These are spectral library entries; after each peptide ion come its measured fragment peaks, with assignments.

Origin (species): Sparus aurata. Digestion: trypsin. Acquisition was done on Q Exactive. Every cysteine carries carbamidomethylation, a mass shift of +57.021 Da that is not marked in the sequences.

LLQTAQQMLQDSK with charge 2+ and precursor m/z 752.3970
1162.604 [999]
272.159 [953]
129.102 [872] y1-H2O
590.311 [786] y5
199.180 [746] a2
214.117 [642]
120.080 [581]
390.196 [535]
990.507 [530]
147.112 [522] y1
175.118 [521]
136.075 [443]
275.170 [409]
342.176 [376]
1149.551 [374] y10
1048.504 [372] y9
721.352 [367] y6
760.415 [344]
234.144 [329] y2
242.149 [322]
130.086 [317] y1-NH3
243.108 [312]
636.829 [299]
169.096 [299]
227.174 [296] b2
231.144 [271]
110.071 [269]
159.076 [254]
689.381 [242]
630.305 [225] y11-H2O++
474.234 [225]
357.247 [220]
994.519 [220]
477.229 [209] y4
141.101 [208]
349.170 [208] y3
849.404 [203] y7
1119.570 [199]
212.102 [198]
185.127 [197]
325.149 [195]
226.082 [194]
1101.535 [193]
201.123 [193]
1065.551 [191]
185.092 [186]
213.086 [173]
977.465 [165] y8
157.133 [164]
888.439 [162]
960.445 [161] y8-NH3
832.385 [154] y7-NH3
186.123 [152]
185.164 [150]
104.053 [148] imm(M)
158.092 [144]
197.091 [143]
230.113 [143]
235.107 [143]
1005.462 [141]
908.483 [139]
240.097 [139]
260.196 [138]
1118.559 [138]
Estimated confidence: 0.99

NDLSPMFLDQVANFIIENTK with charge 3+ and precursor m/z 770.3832
230.076 [999] b2
604.327 [835] y5
1049.556 [822] y9
343.159 [806] b3
717.408 [675] y6
202.081 [634] a2
491.243 [531] y4
226.117 [510]
201.122 [487] internal LS
362.201 [477] y3
229.099 [439] internal PM
978.514 [431] y8
864.480 [414] y7
201.105 [397] internal PM-CO
244.091 [365] internal DQ
430.191 [346] b4
229.116 [336] internal DL
376.167 [322] internal PMF
251.149 [302]
604.277 [302] internal PMFLD
930.452 [290]
186.086 [272] internal AN
315.165 [256] a3
326.133 [253] b3-NH3
732.336 [244] internal PMFLDQ
357.175 [243] internal LDQ
175.118 [241]
473.234 [237] y4-H2O
640.374 [236]
248.159 [230] y2
184.070 [229]
468.244 [229]
234.122 [224] internal NF-CO
233.164 [207] internal FL-CO
775.406 [207]
173.127 [205] internal LS-CO
171.111 [197] internal VA
1148.624 [195] y10
261.158 [194] internal FL
1391.708 [193] y12
1110.586 [191]
200.138 [190] internal QV-CO
215.138 [189] internal IE-CO
333.154 [187] internal ANF
228.132 [182] internal QV
199.179 [181] internal II-CO
243.132 [179] internal IE
227.174 [179] internal II
262.117 [176] internal NF
788.329 [175] b7-NH3
339.200 [172]
997.559 [171]
185.054 [169]
282.891 [168]
284.122 [167]
159.091 [166]
819.441 [165]
412.181 [165] b4-H2O
785.788 [163]
211.143 [154]
924.527 [151]
658.281 [150] b6
567.312 [146]
810.476 [145]
Estimated confidence: 0.90

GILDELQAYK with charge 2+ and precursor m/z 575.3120
86.097 [999] imm(L/I)
143.117 [596] a2
136.075 [297] imm(Y)
171.112 [206] b2
866.419 [187] y7
120.080 [178]
147.112 [150] y1
129.102 [147] y1-H2O
84.081 [131] imm(K-NH3)
979.504 [122] y8
130.086 [99] y1-NH3
381.211 [94] y3
110.071 [90]
539.327 [82]
84.045 [82] imm(E-H2O)
201.122 [79] internal LD-CO
751.394 [78] y6
251.149 [73]
229.117 [70] internal LD
175.118 [68]
101.071 [67] imm(Q)
169.133 [66]
358.158 [61] internal LDE
102.055 [61] imm(E)
310.175 [57] y2
622.352 [55] y5
245.075 [43] internal DE
104.053 [42]
199.179 [41] internal IL-CO
509.269 [40] y4
217.136 [37]
227.174 [35] internal IL
442.275 [34]
173.128 [34]
242.148 [32] internal LQ
557.253 [32]
234.123 [30]
492.240 [29] y4-NH3
197.127 [27]
183.111 [26]
87.055 [25]
227.101 [25]
728.399 [24]
270.166 [24]
200.102 [24] internal QA
183.148 [24]
185.164 [24]
155.081 [23]
157.133 [23]
215.138 [23]
166.060 [23]
313.185 [23] internal LQA
187.143 [22]
159.091 [21]
851.473 [20]
115.086 [20]
233.163 [20]
712.368 [20]
779.410 [20]
486.215 [20] internal DELQ
233.091 [19]
284.195 [19] b3
129.065 [18]
88.039 [18] imm(D)
Estimated confidence: 0.99